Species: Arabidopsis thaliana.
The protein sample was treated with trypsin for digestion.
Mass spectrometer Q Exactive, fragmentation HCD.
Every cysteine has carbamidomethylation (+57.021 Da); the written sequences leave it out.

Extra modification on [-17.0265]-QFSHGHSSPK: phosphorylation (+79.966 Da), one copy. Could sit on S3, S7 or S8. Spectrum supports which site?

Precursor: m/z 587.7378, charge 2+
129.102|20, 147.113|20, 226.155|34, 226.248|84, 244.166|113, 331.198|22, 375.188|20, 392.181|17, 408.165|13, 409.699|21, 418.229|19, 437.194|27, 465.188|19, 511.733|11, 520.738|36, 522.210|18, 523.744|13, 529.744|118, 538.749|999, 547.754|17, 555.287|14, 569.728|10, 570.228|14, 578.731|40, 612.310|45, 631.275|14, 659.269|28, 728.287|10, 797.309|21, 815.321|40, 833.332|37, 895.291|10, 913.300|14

Position of the modification: S3. Written out: [-17.0265]-QFS[+79.9663]HGHSSPK. The ions y7^2+ at 375.188, y4 at 418.229 and y6 at 612.310 fit S3 and not S7. Modification at S3 explains y3 at 331.198, y7^2+ at 375.188 and y6 at 612.310; modification at S8 does not.

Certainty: 99%
Peaks accounted for:
ion	m/z
y1-H2O	129.102
y1	147.113
y2-H2O	226.155
y2	244.166
y3	331.198
y7^2+	375.188
y8-H3PO4^2+	409.699
y4	418.229
b4-H3PO4	465.188
b5-H3PO4	522.210
precursor-H3PO4^2+	538.749
y5	555.287
precursor-H2O^2+	578.731
y6	612.310
b6-H3PO4	659.269
b8-H3PO4	833.332
b8-H2O	913.300